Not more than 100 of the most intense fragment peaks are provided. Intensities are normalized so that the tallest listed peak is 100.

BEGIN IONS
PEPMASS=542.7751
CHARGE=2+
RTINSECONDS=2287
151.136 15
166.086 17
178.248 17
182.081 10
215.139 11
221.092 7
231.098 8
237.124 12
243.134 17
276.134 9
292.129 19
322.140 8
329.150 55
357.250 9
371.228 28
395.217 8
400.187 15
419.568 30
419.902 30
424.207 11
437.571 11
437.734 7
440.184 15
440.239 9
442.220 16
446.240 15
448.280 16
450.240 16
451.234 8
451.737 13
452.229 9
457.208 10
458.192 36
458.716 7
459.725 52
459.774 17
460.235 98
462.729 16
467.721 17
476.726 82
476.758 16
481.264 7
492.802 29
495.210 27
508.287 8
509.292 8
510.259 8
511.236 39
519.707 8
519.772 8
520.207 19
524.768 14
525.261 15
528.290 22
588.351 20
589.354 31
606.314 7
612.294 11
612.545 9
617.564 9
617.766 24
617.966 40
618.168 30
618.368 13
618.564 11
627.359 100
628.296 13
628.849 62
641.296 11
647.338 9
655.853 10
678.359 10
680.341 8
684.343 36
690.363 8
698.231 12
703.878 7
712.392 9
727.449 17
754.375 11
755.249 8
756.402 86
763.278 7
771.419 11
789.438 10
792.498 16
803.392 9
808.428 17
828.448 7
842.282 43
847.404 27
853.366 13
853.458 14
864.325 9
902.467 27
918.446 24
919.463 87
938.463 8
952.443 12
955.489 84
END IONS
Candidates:
1) ARTQAVEYF [99%]
Molecular formula: C49H73N13O15
Bond coverage: 5 of 8
Species: Homo sapiens
Neutral mass: 1083.536 Da
Peak identities:
166.086 → y1
329.150 → y2
440.184 → y3-18
451.234 → b8-18^2
458.192 → y3
460.235 → b8^2
528.290 → b5
627.359 → b6
628.296 → y5
756.402 → b7
919.463 → b8
Probably mixed in: RENNAVYAF, charge 2, m/z 542.26; its peaks: y2 237.124, y3 400.187, b6 684.343, b7 847.404, b8 918.446

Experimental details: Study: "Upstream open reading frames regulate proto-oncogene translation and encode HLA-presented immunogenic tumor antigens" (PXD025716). Sample origin: Homo sapiens. Conditions of this sample: material: CD34-enriched hematopoietic progenitor cells from mobilized blood; clinical group: benign (no hematological malignancy); extract: HLA class I peptides (W6/32 immunoaffinity); method: nano-LC-MS/MS, Orbitrap Fusion Lumos, CID, positive. These peptides were analyzed without prior protease digestion. Fragmentation = CID.